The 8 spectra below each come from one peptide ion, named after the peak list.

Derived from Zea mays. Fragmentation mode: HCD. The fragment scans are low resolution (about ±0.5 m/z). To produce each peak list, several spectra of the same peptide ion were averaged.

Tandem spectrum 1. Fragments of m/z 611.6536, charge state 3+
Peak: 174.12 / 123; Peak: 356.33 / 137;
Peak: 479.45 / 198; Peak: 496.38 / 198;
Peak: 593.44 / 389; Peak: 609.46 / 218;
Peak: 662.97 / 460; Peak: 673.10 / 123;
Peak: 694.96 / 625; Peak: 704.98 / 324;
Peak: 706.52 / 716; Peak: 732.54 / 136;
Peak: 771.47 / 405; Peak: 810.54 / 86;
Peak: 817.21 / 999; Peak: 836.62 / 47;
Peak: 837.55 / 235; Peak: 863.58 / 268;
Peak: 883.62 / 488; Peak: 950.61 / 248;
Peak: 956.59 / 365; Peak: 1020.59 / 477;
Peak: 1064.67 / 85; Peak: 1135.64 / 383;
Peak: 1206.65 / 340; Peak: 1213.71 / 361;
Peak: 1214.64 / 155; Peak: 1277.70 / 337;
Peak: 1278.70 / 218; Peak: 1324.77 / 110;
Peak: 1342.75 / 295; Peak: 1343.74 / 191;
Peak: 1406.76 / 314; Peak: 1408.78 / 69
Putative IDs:
#1 ISLIEAADHILTM[Oxidation]FDK	0.90
Explained intensity: 46%
What each peak is:
Peak: 174.12 / 123 (?); Peak: 356.33 / 137 (?);
Peak: 479.45 / 198 (?); Peak: 496.38 / 198 (?);
Peak: 593.44 / 389 (?); Peak: 609.46 / 218 (b6-H2O);
Peak: 662.97 / 460 (?); Peak: 673.10 / 123 (?);
Peak: 694.96 / 625 (y12-H2O++); Peak: 704.98 / 324 (?);
Peak: 706.52 / 716 (?); Peak: 732.54 / 136 (?);
Peak: 771.47 / 405 (?); Peak: 810.54 / 86 (?);
Peak: 817.21 / 999 (y14++); Peak: 836.62 / 47 (?);
Peak: 837.55 / 235 (?); Peak: 863.58 / 268 (?);
Peak: 883.62 / 488 (y7); Peak: 950.61 / 248 (b9);
Peak: 956.59 / 365 (?); Peak: 1020.59 / 477 (y8);
Peak: 1064.67 / 85 (?); Peak: 1135.64 / 383 (y9);
Peak: 1206.65 / 340 (y10); Peak: 1213.71 / 361 (?);
Peak: 1214.64 / 155 (?); Peak: 1277.70 / 337 (y11);
Peak: 1278.70 / 218 (y11 isotope); Peak: 1324.77 / 110 (?);
Peak: 1342.75 / 295 (?); Peak: 1343.74 / 191 (?);
Peak: 1406.76 / 314 (y12); Peak: 1408.78 / 69 (?)

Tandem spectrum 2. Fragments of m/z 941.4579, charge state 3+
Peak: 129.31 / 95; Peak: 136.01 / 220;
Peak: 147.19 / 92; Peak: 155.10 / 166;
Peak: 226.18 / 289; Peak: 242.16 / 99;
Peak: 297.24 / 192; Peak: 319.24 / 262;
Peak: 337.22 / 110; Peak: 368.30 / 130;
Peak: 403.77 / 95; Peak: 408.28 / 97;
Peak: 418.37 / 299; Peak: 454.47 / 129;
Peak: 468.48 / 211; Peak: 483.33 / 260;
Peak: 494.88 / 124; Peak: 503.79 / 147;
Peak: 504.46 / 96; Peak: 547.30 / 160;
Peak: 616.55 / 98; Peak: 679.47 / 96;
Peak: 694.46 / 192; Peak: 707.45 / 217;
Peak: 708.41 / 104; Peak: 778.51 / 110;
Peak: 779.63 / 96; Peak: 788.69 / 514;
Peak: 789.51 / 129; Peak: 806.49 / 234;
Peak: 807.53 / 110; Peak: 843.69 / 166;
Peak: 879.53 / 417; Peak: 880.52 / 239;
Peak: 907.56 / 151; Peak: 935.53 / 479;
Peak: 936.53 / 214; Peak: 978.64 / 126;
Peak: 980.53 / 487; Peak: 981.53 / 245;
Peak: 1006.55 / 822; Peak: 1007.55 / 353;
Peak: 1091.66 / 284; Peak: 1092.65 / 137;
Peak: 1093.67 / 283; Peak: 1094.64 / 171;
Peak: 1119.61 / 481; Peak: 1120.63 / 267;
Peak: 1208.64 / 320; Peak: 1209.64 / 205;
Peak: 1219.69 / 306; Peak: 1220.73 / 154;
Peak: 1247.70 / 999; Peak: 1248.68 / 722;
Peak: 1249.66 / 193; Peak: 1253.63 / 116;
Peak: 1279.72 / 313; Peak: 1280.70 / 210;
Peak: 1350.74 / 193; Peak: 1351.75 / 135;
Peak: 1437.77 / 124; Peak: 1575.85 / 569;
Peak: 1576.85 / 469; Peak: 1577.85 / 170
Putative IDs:
#1 GRDGGTYVEAIQPGAAADLTGQFEVGDK	0.99
Explained intensity: 72%
What each peak is:
Peak: 129.31 / 95 (?); Peak: 136.01 / 220 (?);
Peak: 147.19 / 92 (y1); Peak: 155.10 / 166 (?);
Peak: 226.18 / 289 (?); Peak: 242.16 / 99 (?);
Peak: 297.24 / 192 (?); Peak: 319.24 / 262 (y3);
Peak: 337.22 / 110 (?); Peak: 368.30 / 130 (b4-H2O);
Peak: 403.77 / 95 (b8++); Peak: 408.28 / 97 (?);
Peak: 418.37 / 299 (y4); Peak: 454.47 / 129 (?);
Peak: 468.48 / 211 (b9++); Peak: 483.33 / 260 (?);
Peak: 494.88 / 124 (?); Peak: 503.79 / 147 (b10++);
Peak: 504.46 / 96 (?); Peak: 547.30 / 160 (y5);
Peak: 616.55 / 98 (?); Peak: 679.47 / 96 (?);
Peak: 694.46 / 192 (y6); Peak: 707.45 / 217 (b7);
Peak: 708.41 / 104 (b7 isotope); Peak: 778.51 / 110 (a8);
Peak: 779.63 / 96 (?); Peak: 788.69 / 514 (y16++);
Peak: 789.51 / 129 (?); Peak: 806.49 / 234 (b8);
Peak: 807.53 / 110 (b8 isotope); Peak: 843.69 / 166 (y17-H2O++);
Peak: 879.53 / 417 (y8); Peak: 880.52 / 239 (y8 isotope);
Peak: 907.56 / 151 (a9); Peak: 935.53 / 479 (b9);
Peak: 936.53 / 214 (b9 isotope); Peak: 978.64 / 126 (?);
Peak: 980.53 / 487 (y9); Peak: 981.53 / 245 (y9 isotope);
Peak: 1006.55 / 822 (b10); Peak: 1007.55 / 353 (b10 isotope);
Peak: 1091.66 / 284 (a11); Peak: 1092.65 / 137 (?);
Peak: 1093.67 / 283 (y10); Peak: 1094.64 / 171 (y10 isotope);
Peak: 1119.61 / 481 (b11); Peak: 1120.63 / 267 (b11 isotope);
Peak: 1208.64 / 320 (y11); Peak: 1209.64 / 205 (y11 isotope);
Peak: 1219.69 / 306 (?); Peak: 1220.73 / 154 (?);
Peak: 1247.70 / 999 (b12 or y25++); Peak: 1248.68 / 722 (?);
Peak: 1249.66 / 193 (?); Peak: 1253.63 / 116 (?);
Peak: 1279.72 / 313 (y12); Peak: 1280.70 / 210 (y12 isotope);
Peak: 1350.74 / 193 (y13); Peak: 1351.75 / 135 (y13 isotope);
Peak: 1437.77 / 124 (?); Peak: 1575.85 / 569 (y16);
Peak: 1576.85 / 469 (y16 isotope); Peak: 1577.85 / 170 (?)

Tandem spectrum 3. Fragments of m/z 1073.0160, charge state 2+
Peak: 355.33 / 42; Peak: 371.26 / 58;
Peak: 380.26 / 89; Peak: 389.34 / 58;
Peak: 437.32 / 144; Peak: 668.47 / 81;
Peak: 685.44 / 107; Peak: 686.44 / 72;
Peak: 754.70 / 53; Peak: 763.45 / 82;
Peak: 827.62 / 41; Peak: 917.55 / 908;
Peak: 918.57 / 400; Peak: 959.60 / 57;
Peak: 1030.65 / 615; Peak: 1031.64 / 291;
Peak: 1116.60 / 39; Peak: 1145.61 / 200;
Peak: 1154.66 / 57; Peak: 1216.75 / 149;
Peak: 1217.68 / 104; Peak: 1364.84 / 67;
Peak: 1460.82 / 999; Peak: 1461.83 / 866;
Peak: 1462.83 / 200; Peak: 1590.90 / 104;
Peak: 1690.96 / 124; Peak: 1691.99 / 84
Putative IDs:
#1 GPAAGTTEPFADLPGYPDNVR	0.90
Explained intensity: 87%
What each peak is:
Peak: 355.33 / 42 (?); Peak: 371.26 / 58 (y3-NH3);
Peak: 380.26 / 89 (?); Peak: 389.34 / 58 (?);
Peak: 437.32 / 144 (b6-H2O); Peak: 668.47 / 81 (b8-NH3);
Peak: 685.44 / 107 (b8); Peak: 686.44 / 72 (?);
Peak: 754.70 / 53 (?); Peak: 763.45 / 82 (y6);
Peak: 827.62 / 41 (?); Peak: 917.55 / 908 (y8);
Peak: 918.57 / 400 (y8 isotope); Peak: 959.60 / 57 (?);
Peak: 1030.65 / 615 (y9); Peak: 1031.64 / 291 (y9 isotope);
Peak: 1116.60 / 39 (?); Peak: 1145.61 / 200 (y10);
Peak: 1154.66 / 57 (?); Peak: 1216.75 / 149 (y11);
Peak: 1217.68 / 104 (y11 isotope); Peak: 1364.84 / 67 (b15-H2O);
Peak: 1460.82 / 999 (y13); Peak: 1461.83 / 866 (y13 isotope);
Peak: 1462.83 / 200 (?); Peak: 1590.90 / 104 (?);
Peak: 1690.96 / 124 (y15); Peak: 1691.99 / 84 (y15 isotope)

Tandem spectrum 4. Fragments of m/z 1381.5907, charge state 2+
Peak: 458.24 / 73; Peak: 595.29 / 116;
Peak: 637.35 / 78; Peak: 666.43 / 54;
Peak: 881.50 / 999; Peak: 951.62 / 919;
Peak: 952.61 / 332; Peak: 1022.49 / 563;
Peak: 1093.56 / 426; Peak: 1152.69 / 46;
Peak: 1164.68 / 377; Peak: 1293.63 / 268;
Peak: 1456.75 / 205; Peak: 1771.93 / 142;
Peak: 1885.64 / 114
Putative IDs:
#1 GFSGTYTYNGEEYEAAAAPEGASYEK	0.90
Explained intensity: 75%
What each peak is:
Peak: 458.24 / 73 (?); Peak: 595.29 / 116 (b6-H2O);
Peak: 637.35 / 78 (y6-NH3); Peak: 666.43 / 54 (?);
Peak: 881.50 / 999 (?); Peak: 951.62 / 919 (y9);
Peak: 952.61 / 332 (y9 isotope); Peak: 1022.49 / 563 (y10);
Peak: 1093.56 / 426 (y11); Peak: 1152.69 / 46 (?);
Peak: 1164.68 / 377 (y12); Peak: 1293.63 / 268 (y13);
Peak: 1456.75 / 205 (y14); Peak: 1771.93 / 142 (y17);
Peak: 1885.64 / 114 (y18)

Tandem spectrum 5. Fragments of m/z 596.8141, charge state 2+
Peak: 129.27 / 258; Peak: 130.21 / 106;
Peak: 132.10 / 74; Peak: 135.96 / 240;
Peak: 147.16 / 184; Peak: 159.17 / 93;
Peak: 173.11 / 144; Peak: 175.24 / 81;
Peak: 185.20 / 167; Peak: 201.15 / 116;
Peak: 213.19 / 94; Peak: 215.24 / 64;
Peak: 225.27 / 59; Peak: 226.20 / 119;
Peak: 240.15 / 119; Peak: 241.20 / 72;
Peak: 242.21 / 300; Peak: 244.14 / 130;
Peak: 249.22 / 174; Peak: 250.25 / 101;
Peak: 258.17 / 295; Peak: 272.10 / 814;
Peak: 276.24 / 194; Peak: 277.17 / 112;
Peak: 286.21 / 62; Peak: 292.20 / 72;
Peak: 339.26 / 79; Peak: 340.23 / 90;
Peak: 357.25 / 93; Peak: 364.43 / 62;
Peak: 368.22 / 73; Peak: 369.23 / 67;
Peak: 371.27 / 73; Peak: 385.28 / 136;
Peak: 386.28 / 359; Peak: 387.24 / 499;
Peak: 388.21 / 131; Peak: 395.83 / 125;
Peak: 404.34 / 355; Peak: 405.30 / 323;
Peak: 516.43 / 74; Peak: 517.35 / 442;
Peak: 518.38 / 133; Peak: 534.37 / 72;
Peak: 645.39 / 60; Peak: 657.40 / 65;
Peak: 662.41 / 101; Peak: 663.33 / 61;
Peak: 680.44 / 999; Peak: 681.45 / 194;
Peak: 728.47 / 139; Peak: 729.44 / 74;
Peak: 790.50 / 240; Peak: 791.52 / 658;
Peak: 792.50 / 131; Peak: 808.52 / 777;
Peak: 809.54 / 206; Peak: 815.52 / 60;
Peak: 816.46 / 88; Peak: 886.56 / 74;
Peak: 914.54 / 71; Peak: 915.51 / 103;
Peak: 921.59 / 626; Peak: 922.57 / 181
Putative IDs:
#1 GDVLQYIQEK	0.99
Explained intensity: 61%
What each peak is:
Peak: 129.27 / 258 (y1-H2O); Peak: 130.21 / 106 (?);
Peak: 132.10 / 74 (?); Peak: 135.96 / 240 (?);
Peak: 147.16 / 184 (y1); Peak: 159.17 / 93 (?);
Peak: 173.11 / 144 (b2); Peak: 175.24 / 81 (?);
Peak: 185.20 / 167 (?); Peak: 201.15 / 116 (?);
Peak: 213.19 / 94 (?); Peak: 215.24 / 64 (?);
Peak: 225.27 / 59 (?); Peak: 226.20 / 119 (?);
Peak: 240.15 / 119 (?); Peak: 241.20 / 72 (?);
Peak: 242.21 / 300 (?); Peak: 244.14 / 130 (a3);
Peak: 249.22 / 174 (?); Peak: 250.25 / 101 (?);
Peak: 258.17 / 295 (y2-H2O); Peak: 272.10 / 814 (b3);
Peak: 276.24 / 194 (y2); Peak: 277.17 / 112 (?);
Peak: 286.21 / 62 (?); Peak: 292.20 / 72 (?);
Peak: 339.26 / 79 (?); Peak: 340.23 / 90 (?);
Peak: 357.25 / 93 (a4); Peak: 364.43 / 62 (?);
Peak: 368.22 / 73 (b4-NH3); Peak: 369.23 / 67 (?);
Peak: 371.27 / 73 (?); Peak: 385.28 / 136 (b4);
Peak: 386.28 / 359 (y3-H2O); Peak: 387.24 / 499 (y3-NH3);
Peak: 388.21 / 131 (y3-NH3 isotope); Peak: 395.83 / 125 (?);
Peak: 404.34 / 355 (y3); Peak: 405.30 / 323 (?);
Peak: 516.43 / 74 (?); Peak: 517.35 / 442 (y4);
Peak: 518.38 / 133 (y4 isotope); Peak: 534.37 / 72 (?);
Peak: 645.39 / 60 (?); Peak: 657.40 / 65 (?);
Peak: 662.41 / 101 (y5-H2O); Peak: 663.33 / 61 (?);
Peak: 680.44 / 999 (y5); Peak: 681.45 / 194 (y5 isotope);
Peak: 728.47 / 139 (?); Peak: 729.44 / 74 (?);
Peak: 790.50 / 240 (y6-H2O); Peak: 791.52 / 658 (?);
Peak: 792.50 / 131 (?); Peak: 808.52 / 777 (y6);
Peak: 809.54 / 206 (y6 isotope); Peak: 815.52 / 60 (?);
Peak: 816.46 / 88 (?); Peak: 886.56 / 74 (?);
Peak: 914.54 / 71 (?); Peak: 915.51 / 103 (?);
Peak: 921.59 / 626 (y7); Peak: 922.57 / 181 (y7 isotope)

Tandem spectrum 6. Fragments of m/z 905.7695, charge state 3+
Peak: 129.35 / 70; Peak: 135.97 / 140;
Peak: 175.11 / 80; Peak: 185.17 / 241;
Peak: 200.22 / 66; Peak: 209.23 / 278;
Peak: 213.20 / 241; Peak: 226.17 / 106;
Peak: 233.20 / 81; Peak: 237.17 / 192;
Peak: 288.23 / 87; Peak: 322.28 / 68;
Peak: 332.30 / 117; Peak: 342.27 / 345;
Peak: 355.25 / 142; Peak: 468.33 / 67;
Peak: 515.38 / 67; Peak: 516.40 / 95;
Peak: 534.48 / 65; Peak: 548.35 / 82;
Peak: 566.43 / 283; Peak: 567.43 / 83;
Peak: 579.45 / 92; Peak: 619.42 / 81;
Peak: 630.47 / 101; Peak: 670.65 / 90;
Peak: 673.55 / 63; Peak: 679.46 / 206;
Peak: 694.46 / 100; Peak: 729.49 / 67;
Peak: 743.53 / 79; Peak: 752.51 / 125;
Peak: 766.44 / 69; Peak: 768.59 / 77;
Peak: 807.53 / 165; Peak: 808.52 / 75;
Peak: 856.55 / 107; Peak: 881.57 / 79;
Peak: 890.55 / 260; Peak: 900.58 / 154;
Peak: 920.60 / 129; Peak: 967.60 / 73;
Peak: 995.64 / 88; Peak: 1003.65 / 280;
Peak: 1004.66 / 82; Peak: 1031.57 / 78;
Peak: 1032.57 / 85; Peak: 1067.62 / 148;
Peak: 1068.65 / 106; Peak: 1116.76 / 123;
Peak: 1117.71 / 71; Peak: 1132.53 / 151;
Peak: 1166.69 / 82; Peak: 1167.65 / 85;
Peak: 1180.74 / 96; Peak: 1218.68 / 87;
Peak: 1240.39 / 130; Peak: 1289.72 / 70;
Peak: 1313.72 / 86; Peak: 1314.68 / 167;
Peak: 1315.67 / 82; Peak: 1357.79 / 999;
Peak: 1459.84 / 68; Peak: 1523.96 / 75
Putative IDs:
#1 HVLSEYGNMSSAC[Carbamidomethyl]VLFILDEM[Oxidation]RK	0.99
Explained intensity: 33%
What each peak is:
Peak: 129.35 / 70 (y1-H2O); Peak: 135.97 / 140 (?);
Peak: 175.11 / 80 (?); Peak: 185.17 / 241 (?);
Peak: 200.22 / 66 (?); Peak: 209.23 / 278 (a2);
Peak: 213.20 / 241 (?); Peak: 226.17 / 106 (?);
Peak: 233.20 / 81 (?); Peak: 237.17 / 192 (b2);
Peak: 288.23 / 87 (?); Peak: 322.28 / 68 (a3);
Peak: 332.30 / 117 (b3-H2O); Peak: 342.27 / 345 (?);
Peak: 355.25 / 142 (?); Peak: 468.33 / 67 (?);
Peak: 515.38 / 67 (?); Peak: 516.40 / 95 (b9++);
Peak: 534.48 / 65 (y8++); Peak: 548.35 / 82 (b5-H2O);
Peak: 566.43 / 283 (b5); Peak: 567.43 / 83 (b5 isotope);
Peak: 579.45 / 92 (y4); Peak: 619.42 / 81 (?);
Peak: 630.47 / 101 (?); Peak: 670.65 / 90 (?);
Peak: 673.55 / 63 (?); Peak: 679.46 / 206 (?);
Peak: 694.46 / 100 (y5); Peak: 729.49 / 67 (b6);
Peak: 743.53 / 79 (?); Peak: 752.51 / 125 (?);
Peak: 766.44 / 69 (?); Peak: 768.59 / 77 (?);
Peak: 807.53 / 165 (y6); Peak: 808.52 / 75 (y6 isotope);
Peak: 856.55 / 107 (?); Peak: 881.57 / 79 (?);
Peak: 890.55 / 260 (?); Peak: 900.58 / 154 (b8);
Peak: 920.60 / 129 (y7); Peak: 967.60 / 73 (?);
Peak: 995.64 / 88 (?); Peak: 1003.65 / 280 (?);
Peak: 1004.66 / 82 (?); Peak: 1031.57 / 78 (b9);
Peak: 1032.57 / 85 (?); Peak: 1067.62 / 148 (y8);
Peak: 1068.65 / 106 (y8 isotope); Peak: 1116.76 / 123 (?);
Peak: 1117.71 / 71 (?); Peak: 1132.53 / 151 (?);
Peak: 1166.69 / 82 (?); Peak: 1167.65 / 85 (?);
Peak: 1180.74 / 96 (y9); Peak: 1218.68 / 87 (?);
Peak: 1240.39 / 130 (y21++); Peak: 1289.72 / 70 (y22++);
Peak: 1313.72 / 86 (?); Peak: 1314.68 / 167 (?);
Peak: 1315.67 / 82 (?); Peak: 1357.79 / 999 (?);
Peak: 1459.84 / 68 (?); Peak: 1523.96 / 75 (?)

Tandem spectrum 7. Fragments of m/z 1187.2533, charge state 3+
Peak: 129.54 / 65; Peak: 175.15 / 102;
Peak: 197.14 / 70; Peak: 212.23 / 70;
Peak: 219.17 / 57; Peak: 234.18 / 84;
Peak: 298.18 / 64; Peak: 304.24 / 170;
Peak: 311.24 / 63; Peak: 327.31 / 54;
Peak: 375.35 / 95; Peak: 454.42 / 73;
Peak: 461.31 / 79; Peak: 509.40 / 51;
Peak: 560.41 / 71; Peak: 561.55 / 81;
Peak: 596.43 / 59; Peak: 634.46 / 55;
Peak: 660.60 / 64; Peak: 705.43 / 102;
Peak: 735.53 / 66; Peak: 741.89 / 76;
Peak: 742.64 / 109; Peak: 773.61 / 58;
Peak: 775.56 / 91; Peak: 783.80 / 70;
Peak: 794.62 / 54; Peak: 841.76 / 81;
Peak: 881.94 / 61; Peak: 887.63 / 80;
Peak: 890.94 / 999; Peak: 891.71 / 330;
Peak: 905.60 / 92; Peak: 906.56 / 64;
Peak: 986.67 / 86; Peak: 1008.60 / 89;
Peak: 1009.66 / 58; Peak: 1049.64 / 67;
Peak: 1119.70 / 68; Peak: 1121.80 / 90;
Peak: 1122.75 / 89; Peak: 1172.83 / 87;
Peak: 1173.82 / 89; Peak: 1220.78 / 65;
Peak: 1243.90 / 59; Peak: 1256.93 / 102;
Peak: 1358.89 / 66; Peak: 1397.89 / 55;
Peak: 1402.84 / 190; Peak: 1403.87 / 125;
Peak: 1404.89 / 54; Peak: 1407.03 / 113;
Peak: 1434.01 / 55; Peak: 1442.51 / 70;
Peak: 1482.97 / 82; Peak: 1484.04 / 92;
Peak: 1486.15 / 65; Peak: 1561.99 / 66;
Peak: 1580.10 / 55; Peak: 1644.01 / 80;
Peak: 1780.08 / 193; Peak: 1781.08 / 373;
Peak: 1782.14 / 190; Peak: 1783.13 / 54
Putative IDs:
#1 GVFVSTSAGNEGPDLGFLHNGTPWTLTVASGTVDR	0.90
Explained intensity: 18%
What each peak is:
Peak: 129.54 / 65 (?); Peak: 175.15 / 102 (y1);
Peak: 197.14 / 70 (?); Peak: 212.23 / 70 (?);
Peak: 219.17 / 57 (?); Peak: 234.18 / 84 (?);
Peak: 298.18 / 64 (?); Peak: 304.24 / 170 (b3);
Peak: 311.24 / 63 (?); Peak: 327.31 / 54 (?);
Peak: 375.35 / 95 (a4 or b8++); Peak: 454.42 / 73 (?);
Peak: 461.31 / 79 (?); Peak: 509.40 / 51 (?);
Peak: 560.41 / 71 (y11++); Peak: 561.55 / 81 (?);
Peak: 596.43 / 59 (?); Peak: 634.46 / 55 (y6);
Peak: 660.60 / 64 (?); Peak: 705.43 / 102 (y7);
Peak: 735.53 / 66 (?); Peak: 741.89 / 76 (?);
Peak: 742.64 / 109 (?); Peak: 773.61 / 58 (?);
Peak: 775.56 / 91 (?); Peak: 783.80 / 70 (?);
Peak: 794.62 / 54 (?); Peak: 841.76 / 81 (?);
Peak: 881.94 / 61 (?); Peak: 887.63 / 80 (?);
Peak: 890.94 / 999 (?); Peak: 891.71 / 330 (?);
Peak: 905.60 / 92 (y9); Peak: 906.56 / 64 (?);
Peak: 986.67 / 86 (?); Peak: 1008.60 / 89 (?);
Peak: 1009.66 / 58 (?); Peak: 1049.64 / 67 (b11);
Peak: 1119.70 / 68 (y11); Peak: 1121.80 / 90 (y21++);
Peak: 1122.75 / 89 (?); Peak: 1172.83 / 87 (?);
Peak: 1173.82 / 89 (?); Peak: 1220.78 / 65 (?);
Peak: 1243.90 / 59 (?); Peak: 1256.93 / 102 (?);
Peak: 1358.89 / 66 (?); Peak: 1397.89 / 55 (?);
Peak: 1402.84 / 190 (y13); Peak: 1403.87 / 125 (y13 isotope);
Peak: 1404.89 / 54 (?); Peak: 1407.03 / 113 (?);
Peak: 1434.01 / 55 (?); Peak: 1442.51 / 70 (?);
Peak: 1482.97 / 82 (?); Peak: 1484.04 / 92 (?);
Peak: 1486.15 / 65 (?); Peak: 1561.99 / 66 (?);
Peak: 1580.10 / 55 (?); Peak: 1644.01 / 80 (?);
Peak: 1780.08 / 193 (?); Peak: 1781.08 / 373 (?);
Peak: 1782.14 / 190 (?); Peak: 1783.13 / 54 (?)

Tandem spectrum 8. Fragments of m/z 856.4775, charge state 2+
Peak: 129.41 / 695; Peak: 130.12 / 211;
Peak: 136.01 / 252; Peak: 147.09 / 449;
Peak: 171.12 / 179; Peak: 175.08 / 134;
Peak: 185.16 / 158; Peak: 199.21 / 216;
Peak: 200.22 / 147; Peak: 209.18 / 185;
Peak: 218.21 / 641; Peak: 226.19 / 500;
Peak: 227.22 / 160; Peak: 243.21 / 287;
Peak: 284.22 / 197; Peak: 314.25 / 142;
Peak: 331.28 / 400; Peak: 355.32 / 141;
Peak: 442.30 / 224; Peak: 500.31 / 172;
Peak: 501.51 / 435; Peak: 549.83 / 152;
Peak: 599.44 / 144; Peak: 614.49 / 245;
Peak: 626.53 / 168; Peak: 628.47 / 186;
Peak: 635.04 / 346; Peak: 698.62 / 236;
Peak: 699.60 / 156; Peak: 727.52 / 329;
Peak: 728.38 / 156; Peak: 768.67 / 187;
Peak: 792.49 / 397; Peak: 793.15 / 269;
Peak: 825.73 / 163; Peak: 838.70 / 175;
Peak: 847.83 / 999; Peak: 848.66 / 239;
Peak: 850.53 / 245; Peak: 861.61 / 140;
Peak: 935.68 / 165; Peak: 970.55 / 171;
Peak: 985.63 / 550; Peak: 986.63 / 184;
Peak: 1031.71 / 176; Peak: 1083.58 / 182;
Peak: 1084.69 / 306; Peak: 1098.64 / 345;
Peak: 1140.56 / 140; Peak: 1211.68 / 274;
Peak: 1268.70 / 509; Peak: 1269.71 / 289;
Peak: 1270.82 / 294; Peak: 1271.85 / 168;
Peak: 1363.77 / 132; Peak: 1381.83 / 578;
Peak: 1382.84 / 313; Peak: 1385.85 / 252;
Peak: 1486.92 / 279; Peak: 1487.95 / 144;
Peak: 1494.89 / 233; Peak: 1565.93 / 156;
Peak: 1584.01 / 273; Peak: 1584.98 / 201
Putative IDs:
#1 KPTDGEVEELLGLIAK	0.99
Explained intensity: 66%
What each peak is:
Peak: 129.41 / 695 (?); Peak: 130.12 / 211 (y1-NH3);
Peak: 136.01 / 252 (?); Peak: 147.09 / 449 (y1);
Peak: 171.12 / 179 (?); Peak: 175.08 / 134 (?);
Peak: 185.16 / 158 (?); Peak: 199.21 / 216 (?);
Peak: 200.22 / 147 (?); Peak: 209.18 / 185 (b2-NH3);
Peak: 218.21 / 641 (y2); Peak: 226.19 / 500 (b2);
Peak: 227.22 / 160 (?); Peak: 243.21 / 287 (?);
Peak: 284.22 / 197 (?); Peak: 314.25 / 142 (y3-NH3);
Peak: 331.28 / 400 (y3); Peak: 355.32 / 141 (?);
Peak: 442.30 / 224 (b4); Peak: 500.31 / 172 (?);
Peak: 501.51 / 435 (y5); Peak: 549.83 / 152 (b10++);
Peak: 599.44 / 144 (?); Peak: 614.49 / 245 (y6);
Peak: 626.53 / 168 (?); Peak: 628.47 / 186 (b6);
Peak: 635.04 / 346 (b12++); Peak: 698.62 / 236 (?);
Peak: 699.60 / 156 (?); Peak: 727.52 / 329 (y7 or b7);
Peak: 728.38 / 156 (?); Peak: 768.67 / 187 (?);
Peak: 792.49 / 397 (y15++); Peak: 793.15 / 269 (?);
Peak: 825.73 / 163 (?); Peak: 838.70 / 175 (?);
Peak: 847.83 / 999 (prec-H2O++); Peak: 848.66 / 239 (?);
Peak: 850.53 / 245 (?); Peak: 861.61 / 140 (?);
Peak: 935.68 / 165 (?); Peak: 970.55 / 171 (?);
Peak: 985.63 / 550 (y9); Peak: 986.63 / 184 (y9 isotope);
Peak: 1031.71 / 176 (?); Peak: 1083.58 / 182 (?);
Peak: 1084.69 / 306 (y10); Peak: 1098.64 / 345 (b10);
Peak: 1140.56 / 140 (?); Peak: 1211.68 / 274 (b11);
Peak: 1268.70 / 509 (b12); Peak: 1269.71 / 289 (b12 isotope);
Peak: 1270.82 / 294 (y12); Peak: 1271.85 / 168 (y12 isotope);
Peak: 1363.77 / 132 (b13-H2O); Peak: 1381.83 / 578 (b13);
Peak: 1382.84 / 313 (b13 isotope); Peak: 1385.85 / 252 (y13);
Peak: 1486.92 / 279 (y14); Peak: 1487.95 / 144 (y14 isotope);
Peak: 1494.89 / 233 (b14); Peak: 1565.93 / 156 (b15);
Peak: 1584.01 / 273 (y15); Peak: 1584.98 / 201 (y15 isotope)